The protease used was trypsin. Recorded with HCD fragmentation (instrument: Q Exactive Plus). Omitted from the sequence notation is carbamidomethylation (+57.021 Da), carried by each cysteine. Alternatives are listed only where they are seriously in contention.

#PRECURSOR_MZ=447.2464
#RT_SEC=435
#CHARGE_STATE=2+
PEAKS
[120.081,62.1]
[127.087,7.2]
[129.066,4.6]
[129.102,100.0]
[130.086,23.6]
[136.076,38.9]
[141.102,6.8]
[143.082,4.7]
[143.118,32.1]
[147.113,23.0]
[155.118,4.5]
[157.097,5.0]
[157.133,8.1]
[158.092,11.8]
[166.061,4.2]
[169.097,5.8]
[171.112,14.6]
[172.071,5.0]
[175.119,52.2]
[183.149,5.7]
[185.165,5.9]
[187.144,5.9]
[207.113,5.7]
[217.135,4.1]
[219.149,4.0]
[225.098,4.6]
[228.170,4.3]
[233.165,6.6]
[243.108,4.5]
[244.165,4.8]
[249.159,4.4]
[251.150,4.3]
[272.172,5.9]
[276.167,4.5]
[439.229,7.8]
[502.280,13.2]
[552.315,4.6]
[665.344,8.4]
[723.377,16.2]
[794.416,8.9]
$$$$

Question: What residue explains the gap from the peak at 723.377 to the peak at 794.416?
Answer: The distance between the peaks is 71.039, which fits the residue mass of alanine (A), 71.037.

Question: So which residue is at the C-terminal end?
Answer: R, arginine.

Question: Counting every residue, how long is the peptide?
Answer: 8 residues.

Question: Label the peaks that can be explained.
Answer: Imm-Y (136.076), a2 (143.118), y1-NH3 (158.092), b2 (171.112), y1 (175.119), internal AGN (243.108), y2 (276.167), y3 (439.229), y4 (552.315), y6 (723.377), y7 (794.416)

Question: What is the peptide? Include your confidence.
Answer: VAGNIYTR (secure, 99%)

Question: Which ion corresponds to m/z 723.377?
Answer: The ion y6 accounts for m/z 723.377: the last 6 residues (GNIYTR), charge 1+.

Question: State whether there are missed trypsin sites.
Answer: Zero missed sites.